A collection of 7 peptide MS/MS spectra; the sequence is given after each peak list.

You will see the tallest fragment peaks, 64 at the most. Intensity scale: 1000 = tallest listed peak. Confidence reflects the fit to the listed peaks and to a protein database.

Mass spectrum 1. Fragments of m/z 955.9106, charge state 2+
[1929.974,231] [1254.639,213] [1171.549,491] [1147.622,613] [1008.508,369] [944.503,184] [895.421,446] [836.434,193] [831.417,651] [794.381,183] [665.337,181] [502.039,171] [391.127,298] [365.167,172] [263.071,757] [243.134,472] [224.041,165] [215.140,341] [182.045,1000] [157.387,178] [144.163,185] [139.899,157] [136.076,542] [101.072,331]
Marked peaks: y5 (665.34), y6 +E (794.38), y7 +T (895.42), y8 +I (1008.51), y9 +Y (1171.55), b2 +DM[+15.9949] (263.07), b3 +Q (391.13), y8-CH4SO (944.50), y10-CH4SO (1254.64), Q immonium (101.07), Y immonium (136.08)
Proposed peptides:
1. DM[+15.9949]QDSFYITEETLM[+15.9949]R [99%]
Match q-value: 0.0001
Protein match: Phenylalanine--tRNA ligase alpha subunit (pheS, P17921)
Precursor neutral mass: 1909.807 Da

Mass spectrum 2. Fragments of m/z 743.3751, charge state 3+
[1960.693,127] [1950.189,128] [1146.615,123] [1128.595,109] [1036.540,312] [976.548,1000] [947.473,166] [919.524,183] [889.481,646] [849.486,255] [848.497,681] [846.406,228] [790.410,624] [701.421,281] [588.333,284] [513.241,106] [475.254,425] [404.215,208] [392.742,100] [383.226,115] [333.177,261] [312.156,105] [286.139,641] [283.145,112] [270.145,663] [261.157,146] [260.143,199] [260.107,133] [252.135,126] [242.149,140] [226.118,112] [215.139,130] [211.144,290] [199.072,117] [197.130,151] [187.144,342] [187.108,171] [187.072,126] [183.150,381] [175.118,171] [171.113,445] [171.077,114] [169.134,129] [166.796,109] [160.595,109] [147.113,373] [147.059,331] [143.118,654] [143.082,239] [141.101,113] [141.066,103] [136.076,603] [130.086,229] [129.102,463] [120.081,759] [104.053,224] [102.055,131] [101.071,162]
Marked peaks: y1 +K (147.11), y3 +GE (333.18), y4 +A (404.22), y5 +A (475.25), y6 +L (588.33), y7 +L (701.42), y8 +F (848.50), y9 +A (919.52), y10 +G (976.55), b2 +VS (187.11), b9 (947.47), y1-H2O (129.10), y1-NH3 (130.09), y12-CH4SO (1146.62), b3-H2O (270.15), b4-H2O (383.23), int(GMA) (260.11), E immonium (102.06), M immonium (104.05), F immonium (120.08)
Proposed peptides:
1. VSTIC[+71.0371]IGMAASM[+15.9949]GAFLLAAGEK [85%]
2. VSTIC[+71.0371]IGM[+15.9949]AASMGAFLLAAGEK [5%]
Protein match: ATP-dependent Clp protease proteolytic subunit (clpP, P80244)
Precursor neutral mass: 2227.103 Da

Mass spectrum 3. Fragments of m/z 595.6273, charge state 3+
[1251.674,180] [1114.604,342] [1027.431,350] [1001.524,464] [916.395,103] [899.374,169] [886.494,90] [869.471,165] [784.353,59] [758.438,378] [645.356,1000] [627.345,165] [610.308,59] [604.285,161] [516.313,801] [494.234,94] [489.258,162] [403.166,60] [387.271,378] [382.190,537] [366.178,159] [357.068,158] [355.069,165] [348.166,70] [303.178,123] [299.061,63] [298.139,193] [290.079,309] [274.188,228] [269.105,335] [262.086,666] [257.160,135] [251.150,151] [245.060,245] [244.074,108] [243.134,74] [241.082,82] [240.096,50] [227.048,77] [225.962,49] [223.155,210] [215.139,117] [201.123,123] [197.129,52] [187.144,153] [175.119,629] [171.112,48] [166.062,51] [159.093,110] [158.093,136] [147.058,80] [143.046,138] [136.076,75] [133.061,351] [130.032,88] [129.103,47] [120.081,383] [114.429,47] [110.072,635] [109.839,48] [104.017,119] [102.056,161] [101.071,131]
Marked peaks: y1 +R (175.12), y2 +V (274.19), y3 +L (387.27), y4 +E (516.31), y5 +E (645.36), y6 +L (758.44), y7 +Q (886.49), y8 +D (1001.52), y9 +I (1114.60), y10 +H (1251.67), b2 +DC[+71.0371] (290.08), b3 +L (403.17), b6 +MHI (784.35), b7 +D (899.37), b8 +Q (1027.43), y1-NH3 (158.09), y2-NH3 (257.16), y5-H2O (627.35), y7-NH3 (869.47), a2 (262.09), int(LE-CO) (215.14), int(HI-CO) (223.16), int(LE) (243.13), int(HI) (251.15), int(MH) (269.11), int(HID) (366.18), int(LMH) (382.19), int(HIDQ) (494.23), Q immonium (101.07), E immonium (102.06), H immonium (110.07)
Proposed peptides:
1. DC[+71.0371]LMHIDQLEELVR [90%]
Protein match: Endoribonuclease YloC (yloC, O34441)
Precursor neutral mass: 1783.860 Da

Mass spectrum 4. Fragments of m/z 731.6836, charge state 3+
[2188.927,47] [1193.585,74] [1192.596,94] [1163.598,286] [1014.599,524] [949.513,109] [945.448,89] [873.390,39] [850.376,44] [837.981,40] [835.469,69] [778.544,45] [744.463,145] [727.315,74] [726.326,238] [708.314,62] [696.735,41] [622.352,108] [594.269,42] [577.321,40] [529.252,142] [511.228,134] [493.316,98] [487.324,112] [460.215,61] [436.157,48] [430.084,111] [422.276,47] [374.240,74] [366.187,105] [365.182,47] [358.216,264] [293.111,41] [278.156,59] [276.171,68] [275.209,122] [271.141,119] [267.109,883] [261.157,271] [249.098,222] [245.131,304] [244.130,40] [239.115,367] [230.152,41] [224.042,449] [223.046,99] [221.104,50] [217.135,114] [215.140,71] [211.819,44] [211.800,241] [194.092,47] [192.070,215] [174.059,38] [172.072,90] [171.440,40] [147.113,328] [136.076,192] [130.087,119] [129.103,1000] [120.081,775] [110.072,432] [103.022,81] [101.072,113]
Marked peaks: y1 +K (147.11), y2 +K (275.21), y3 +F (422.28), y4 +A (493.32), y5 +E (622.35), y7 +NV (835.47), y8 +N (949.51), y10 +DQ (1192.60), b2 +HE (267.11), b4 +PF (511.23), b6 +TN (726.33), b7 +F (873.39), y1-H2O (129.10), y1-NH3 (130.09), b2-H2O (249.10), b5-H2O (594.27), b6-H2O (708.31), a2 (239.12), int(PF-CO) (217.14), int(PF) (245.13), int(FK) (276.17), Q immonium (101.07), H immonium (110.07), F immonium (120.08)
Proposed peptides:
1. HEPFTNFQDQNNVEAFKK [99%]
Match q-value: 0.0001
Protein match: 1-pyrroline-5-carboxylate dehydrogenase 2 (putC, P94391)
Precursor neutral mass: 2192.029 Da

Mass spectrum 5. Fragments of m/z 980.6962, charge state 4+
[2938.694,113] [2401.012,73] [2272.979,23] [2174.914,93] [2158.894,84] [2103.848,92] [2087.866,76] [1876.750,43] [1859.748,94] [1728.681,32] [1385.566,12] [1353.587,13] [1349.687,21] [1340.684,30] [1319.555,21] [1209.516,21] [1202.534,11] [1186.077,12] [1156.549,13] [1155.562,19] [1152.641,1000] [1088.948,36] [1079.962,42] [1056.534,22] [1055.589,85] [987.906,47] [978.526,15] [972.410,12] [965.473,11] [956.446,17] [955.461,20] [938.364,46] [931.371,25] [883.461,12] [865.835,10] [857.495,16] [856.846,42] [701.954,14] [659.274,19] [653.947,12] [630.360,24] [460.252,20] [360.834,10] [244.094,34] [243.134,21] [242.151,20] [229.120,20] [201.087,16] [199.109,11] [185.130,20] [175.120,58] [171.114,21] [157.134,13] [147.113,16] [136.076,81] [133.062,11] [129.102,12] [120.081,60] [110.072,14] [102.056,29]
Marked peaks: y1 +R (175.12), y4 +GID (460.25), y6 +GI (630.36), y9 +GGL (857.50), y11 +PT (1055.59), y12 +P (1152.64), b9 (972.41), b12 +HLM (1353.59), b15++ +DED (856.85), b16 +F (1859.75), b18 +VE (2087.87), b19 +A (2158.89), b19++ (1079.96), b21 +LE (2401.01), a1 (102.06), int(AL-CO) (157.13), int(GL) (171.11), int(AL) (185.13), int(PT) (199.11), int(EA) (201.09), int(VE) (229.12), int(LE) (243.13), H immonium (110.07), F immonium (120.08), Y immonium (136.08)
Proposed peptides:
1. EREAGNDEAHLMDEDFVEALEYGM[+15.9949]PPTGGLGIGIDR [85%]
2. something else [15%]
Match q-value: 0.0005
Protein match: Lysine--tRNA ligase (lysS, P37477)
Precursor neutral mass: 3918.756 Da

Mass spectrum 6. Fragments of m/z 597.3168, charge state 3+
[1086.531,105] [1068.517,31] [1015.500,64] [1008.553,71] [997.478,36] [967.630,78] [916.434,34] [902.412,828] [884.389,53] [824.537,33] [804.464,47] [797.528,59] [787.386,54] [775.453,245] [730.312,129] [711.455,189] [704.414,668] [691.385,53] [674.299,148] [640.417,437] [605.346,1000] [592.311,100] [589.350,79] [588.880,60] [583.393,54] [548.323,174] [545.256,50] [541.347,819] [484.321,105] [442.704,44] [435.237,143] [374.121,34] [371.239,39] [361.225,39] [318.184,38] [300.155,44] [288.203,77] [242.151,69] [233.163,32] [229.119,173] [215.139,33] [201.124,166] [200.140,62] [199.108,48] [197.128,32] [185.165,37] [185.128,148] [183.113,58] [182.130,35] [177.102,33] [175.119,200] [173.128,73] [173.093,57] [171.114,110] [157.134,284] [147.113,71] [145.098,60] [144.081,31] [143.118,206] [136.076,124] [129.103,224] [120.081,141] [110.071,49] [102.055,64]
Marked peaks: y1 +R (175.12), y2 +L (288.20), y3 +M[+15.9949] (435.24), y4 +I (548.32), y5 +G (605.35), y6 +V (704.41), y7 +A (775.45), b2 +AT (173.09), b5 +KED (545.26), b6 +E (674.30), b7 +I (787.39), b8 +D (902.41), b9 +L (1015.50), b10 +A (1086.53), y3-CH4SO (371.24), y5-CH4SO (541.35), y6-CH4SO (640.42), y7-CH4SO (711.46), y8-CH4SO (824.54), b8-H2O++ (442.70), b9-H2O (997.48), b10-H2O (1068.52), a2 (145.10), int(AV-CO) (143.12), int(LA-CO) (157.13), int(AV) (171.11), int(LA) (185.13), int(ID-CO) (201.12), int(ID) (229.12), int(DLA) (300.16), int(EDE) (374.12), E immonium (102.06)
Proposed peptides:
1. ATKEDEIDLAVGIM[+15.9949]LR [99%]
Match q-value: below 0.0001
Protein match: Pyrimidine-nucleoside phosphorylase (pdp, P39142)
Precursor neutral mass: 1788.929 Da

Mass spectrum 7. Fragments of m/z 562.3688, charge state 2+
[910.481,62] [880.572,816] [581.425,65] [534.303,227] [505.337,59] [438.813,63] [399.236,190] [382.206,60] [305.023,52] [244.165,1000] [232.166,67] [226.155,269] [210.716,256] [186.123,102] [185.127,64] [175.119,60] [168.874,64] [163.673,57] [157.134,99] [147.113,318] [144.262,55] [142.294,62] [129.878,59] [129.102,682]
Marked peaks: y1 +K (147.11), y2 +P (244.17), b5 (581.43), b8 +NGK (880.57), y1-H2O (129.10), y2-H2O (226.16), int(GK) (186.12), int(VNGK) (399.24)
Proposed peptides:
1. VRILVNGKPK [90%]
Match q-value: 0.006
Protein match: Large ribosomal subunit protein bL28 (rpmB, P37807)
Precursor neutral mass: 1122.723 Da

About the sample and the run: Sample organism: Bacillus subtilis subsp. subtilis str. 168. Proteins were proteolysed with trypsin. What were the spectra measured on? Q Exactive.